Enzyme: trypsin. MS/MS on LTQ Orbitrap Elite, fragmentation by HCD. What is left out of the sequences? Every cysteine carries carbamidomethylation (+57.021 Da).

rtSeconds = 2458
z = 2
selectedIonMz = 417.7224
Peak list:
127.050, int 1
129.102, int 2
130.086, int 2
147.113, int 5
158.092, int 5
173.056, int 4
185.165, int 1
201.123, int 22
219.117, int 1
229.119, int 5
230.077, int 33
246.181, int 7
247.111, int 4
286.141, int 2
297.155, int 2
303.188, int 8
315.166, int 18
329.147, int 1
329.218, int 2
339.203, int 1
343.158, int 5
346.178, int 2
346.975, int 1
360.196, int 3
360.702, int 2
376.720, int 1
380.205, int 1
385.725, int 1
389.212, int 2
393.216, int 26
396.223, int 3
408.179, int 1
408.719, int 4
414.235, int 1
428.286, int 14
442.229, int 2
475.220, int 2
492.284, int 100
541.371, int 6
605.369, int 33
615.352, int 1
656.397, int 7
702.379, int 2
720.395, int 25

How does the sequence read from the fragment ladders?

Precursor at m/z 417.7224 and 2+, hence neutral mass 833.430 Da.

y ladder as read from the C-terminus, with water plus a proton (19.018) as the base:
y1 147.113: +128.095 = K
y2 246.181: +99.068 = V
y3 393.216: +147.035 = M(+15.99)
y4 492.284: +99.068 = V
y5 605.369: +113.085 = L/I
y6 720.395: +115.026 = D
How far from the last y ion to MH+? 114.04 = perhaps N, or G + G

b series, reading in from the N-terminus, initial value a proton (1.007):
b ion 230.077: +229.070 = possibly D + N
b ion 343.158: +113.081 = L/I
b ion 442.229: +99.071 = V
Spacing between the final b ion and MH+ minus water: 374.20 = an unresolved gap

That gives <gap 114.04>DLVM[Oxidation]VK; these steps do not settle the rest. Each L may be isoleucine.

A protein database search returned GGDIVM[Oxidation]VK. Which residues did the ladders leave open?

114.04: GG, 114.043 by calculation
Its calculated mass is 833.432 Da, and the precursor gives 833.430.

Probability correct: 99%
Matched peaks: 129.10 (y1-H2O), 130.09 (y1-NH3), 147.11 (y1), 173.06 (int. GD), 201.12 (int. DI-CO), 219.12 (int. VM[Oxidation]-CO), 229.12 (int. DI), 230.08 (b3), 246.18 (y2), 247.11 (int. VM[Oxidation]), 286.14 (int. GDI), 303.19 (y5^2+), 315.17 (a4), 329.22 (y3-CH4SO), 343.16 (b4), 346.18 (int. VM[Oxidation]V), 360.20 (int. IVM[Oxidation]), 360.70 (y6^2+), 380.21 (y7-H2O^2+), 385.73 (prec-CH4SO^2+), 389.21 (y7^2+), 393.22 (y3), 408.72 (prec-H2O^2+), 414.24 (a5), 428.29 (y4-CH4SO), 442.23 (b5), 475.22 (int. DIVM[Oxidation]), 492.28 (y4), 541.37 (y5-CH4SO), 605.37 (y5), 656.40 (y6-CH4SO), 702.38 (y6-H2O), 720.40 (y6)